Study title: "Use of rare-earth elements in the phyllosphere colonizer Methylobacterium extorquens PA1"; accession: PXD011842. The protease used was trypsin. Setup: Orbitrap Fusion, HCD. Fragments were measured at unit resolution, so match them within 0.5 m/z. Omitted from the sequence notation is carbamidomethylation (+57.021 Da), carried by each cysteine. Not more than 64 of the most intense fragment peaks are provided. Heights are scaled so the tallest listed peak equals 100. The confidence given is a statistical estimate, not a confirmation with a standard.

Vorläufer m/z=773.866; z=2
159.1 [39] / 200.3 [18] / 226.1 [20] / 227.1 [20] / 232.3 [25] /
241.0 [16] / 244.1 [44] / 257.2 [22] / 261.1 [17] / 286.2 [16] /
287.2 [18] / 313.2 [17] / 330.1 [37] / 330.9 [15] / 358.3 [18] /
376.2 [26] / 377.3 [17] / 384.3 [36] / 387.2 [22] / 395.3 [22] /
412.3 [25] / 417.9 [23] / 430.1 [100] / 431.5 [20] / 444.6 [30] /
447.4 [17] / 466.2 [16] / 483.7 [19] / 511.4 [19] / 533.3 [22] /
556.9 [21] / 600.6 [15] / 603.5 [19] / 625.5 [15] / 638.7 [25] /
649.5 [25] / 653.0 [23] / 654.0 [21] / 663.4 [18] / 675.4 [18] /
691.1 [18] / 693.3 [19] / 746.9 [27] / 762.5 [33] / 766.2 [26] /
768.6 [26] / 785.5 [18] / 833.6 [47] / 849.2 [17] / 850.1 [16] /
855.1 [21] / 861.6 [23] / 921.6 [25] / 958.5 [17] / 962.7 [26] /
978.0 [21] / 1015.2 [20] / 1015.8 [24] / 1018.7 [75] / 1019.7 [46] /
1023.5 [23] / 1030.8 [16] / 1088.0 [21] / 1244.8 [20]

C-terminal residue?
Glycine, i.e. G.

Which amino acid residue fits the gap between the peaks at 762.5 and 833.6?
Spacing 71.1 -> alanine (A), residue mass 71.0.

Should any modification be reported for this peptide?
No reportable modification.

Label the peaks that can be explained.
232.3: y2 +RG | 376.2: y4 +GS | 447.4: y5 +A | 675.4: y7 +DL | 762.5: y8 +S | 833.6: y9 +A | 1018.7: y11 +GQ | 244.1: b2 +EN | 430.1: b3 +W | 785.5: b7 | 358.3: y4-18 | 226.1: b2-18 | 227.1: b2-17 | 412.3: b3-18 | 511.4: b4-18 | 159.1: immonium W | 1019.7: y11 M+1

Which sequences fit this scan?
#1 ENWVGQASDLAGSRG: 0.99

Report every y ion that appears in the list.
y2, y4, y5, y7, y8, y9 and y11.

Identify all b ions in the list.
b2, b3 and b7.

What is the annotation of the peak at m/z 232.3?
Assignment for m/z 232.3: y2, i.e. the last 2 residues (RG), charge 1+.

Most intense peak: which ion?
The peak at m/z 430.1 is assigned to b3, which represents the first 3 residues (ENW), charge 1+.